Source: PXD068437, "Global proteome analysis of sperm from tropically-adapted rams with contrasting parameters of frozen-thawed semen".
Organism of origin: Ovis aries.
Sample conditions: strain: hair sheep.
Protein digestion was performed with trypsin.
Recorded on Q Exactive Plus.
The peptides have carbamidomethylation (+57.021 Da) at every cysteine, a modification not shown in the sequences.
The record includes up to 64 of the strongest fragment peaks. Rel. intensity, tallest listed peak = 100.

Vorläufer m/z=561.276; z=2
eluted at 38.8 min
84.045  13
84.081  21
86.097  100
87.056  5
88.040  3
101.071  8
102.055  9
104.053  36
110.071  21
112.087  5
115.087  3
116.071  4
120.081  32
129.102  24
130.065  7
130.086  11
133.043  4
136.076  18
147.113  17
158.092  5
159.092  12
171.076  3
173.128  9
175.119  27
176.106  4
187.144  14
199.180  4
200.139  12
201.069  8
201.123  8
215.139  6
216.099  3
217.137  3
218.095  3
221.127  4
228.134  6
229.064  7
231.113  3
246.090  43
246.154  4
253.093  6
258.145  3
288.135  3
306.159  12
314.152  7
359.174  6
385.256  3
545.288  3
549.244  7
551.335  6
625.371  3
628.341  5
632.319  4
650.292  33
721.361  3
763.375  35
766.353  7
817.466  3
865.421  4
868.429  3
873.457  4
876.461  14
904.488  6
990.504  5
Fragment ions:
m/z 175.119: y(1) +R
m/z 306.159: y(2) +M
m/z 549.244: y(4) +NE
m/z 650.292: y(5) +T
m/z 763.375: y(6) +L
m/z 876.461: y(7) +I
m/z 990.504: y(8) +N
m/z 246.090: b(2) +MN
m/z 359.174: b(3) +I
m/z 158.092: y(1)-NH3
m/z 229.064: b(2)-NH3
m/z 218.095: a(2)
m/z 187.144: internal LT-CO
m/z 200.139: internal NI-CO
m/z 215.139: internal LT
m/z 216.099: internal TN
m/z 228.134: internal NI
m/z 84.045: immonium E-H2O
m/z 86.097: immonium L/I
m/z 87.056: immonium N
m/z 102.055: immonium E
m/z 104.053: immonium M
m/z 112.087: immonium R-NH3
Suggested sequence: MNILTNEMR (99%)
Modifications: none
Theoretical neutral mass: 1120.5369 Da
Share of listed intensity explained: 57%
Bonds covered: 7 of 8